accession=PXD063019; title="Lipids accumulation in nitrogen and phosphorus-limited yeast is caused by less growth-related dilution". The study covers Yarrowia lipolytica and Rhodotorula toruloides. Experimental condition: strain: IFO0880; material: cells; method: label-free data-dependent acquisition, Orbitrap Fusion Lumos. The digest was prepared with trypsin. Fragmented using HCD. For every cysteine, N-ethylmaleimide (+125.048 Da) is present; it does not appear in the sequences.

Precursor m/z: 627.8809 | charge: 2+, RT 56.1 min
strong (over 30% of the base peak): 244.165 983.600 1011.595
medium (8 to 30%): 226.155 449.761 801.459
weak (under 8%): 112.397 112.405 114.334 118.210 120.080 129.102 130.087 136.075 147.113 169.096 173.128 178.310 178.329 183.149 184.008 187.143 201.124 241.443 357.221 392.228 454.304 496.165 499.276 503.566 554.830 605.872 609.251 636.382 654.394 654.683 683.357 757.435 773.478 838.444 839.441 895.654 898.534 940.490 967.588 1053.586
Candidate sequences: {"TVRPVTFPLPK": "99%"}
PTMs: none
Chemical formula: C60H99N15O14
Calculated monoisotopic mass: 1253.7496 Da
Error: -1.9 ppm
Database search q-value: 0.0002
Neutral mass: 1253.747 Da
Cleavage: one end was not made by the enzyme
Stretches of unproven order: T1-V2, P4-T6
Fragment matches: 120.080 is imm. F, 129.102 is y1-H2O, 130.087 is y1-NH3, 147.113 is y1, 173.128 is a2, 201.124 is b2, 226.155 is y2-H2O, 244.165 is y2, 357.221 is b3, 392.228 is b7-H2O++, 449.761 is b8++, 454.304 is y4, 554.830 is b10++, 636.382 is b6-H2O, 654.394 is b6, 801.459 is b7, 898.534 is y8, 983.600 is a9, 1011.595 is b9